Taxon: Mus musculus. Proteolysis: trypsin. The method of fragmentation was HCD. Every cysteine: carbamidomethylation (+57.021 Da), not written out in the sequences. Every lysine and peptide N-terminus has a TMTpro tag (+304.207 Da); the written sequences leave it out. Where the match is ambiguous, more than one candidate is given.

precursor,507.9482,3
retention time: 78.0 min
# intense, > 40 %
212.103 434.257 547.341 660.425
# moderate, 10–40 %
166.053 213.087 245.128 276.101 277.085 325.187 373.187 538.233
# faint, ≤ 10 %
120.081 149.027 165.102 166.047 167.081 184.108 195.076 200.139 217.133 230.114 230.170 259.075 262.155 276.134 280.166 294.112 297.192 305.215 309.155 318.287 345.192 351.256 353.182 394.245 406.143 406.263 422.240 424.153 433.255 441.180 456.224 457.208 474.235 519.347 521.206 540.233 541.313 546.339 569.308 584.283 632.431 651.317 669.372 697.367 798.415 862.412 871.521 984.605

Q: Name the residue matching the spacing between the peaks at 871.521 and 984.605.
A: It works out to 113.084, which fits leucine or isoleucine (L/I) (residue mass 113.084).

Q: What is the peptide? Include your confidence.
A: ELIPNIPFQM[Oxidation]
Certainty: confident

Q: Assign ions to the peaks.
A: y1 = 166.053 | y2 = 294.112 | y3 = 441.180 | y4 = 538.233 | y5 = 651.317 | y7 = 862.412 | b1 = 434.257 | b2 = 547.341 | b3 = 660.425 | b5 = 871.521 | b6 = 984.605 | y2-CH4SO = 230.114 | y2-H2O = 276.101 | y2-NH3 = 277.085 | y3-NH3 = 424.153 | y4-CH4SO = 474.235 | y4-NH3 = 521.206 | y7-CH4SO = 798.415 | a1 = 406.263 | a2 = 519.347 | a3 = 632.431 | int PN-CO = 184.108 | int PN = 212.103 | int PF-CO = 217.133 | int PF = 245.128 | int FQ = 276.134 | int IPN = 325.187 | int PFQ = 373.187 | int PNIP = 422.240 | int PNIPF = 569.308 | int PNIPFQ = 697.367 | imm(F) = 120.081 | cleaved tag = 305.215

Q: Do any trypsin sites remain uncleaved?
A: Missed cleavages: none.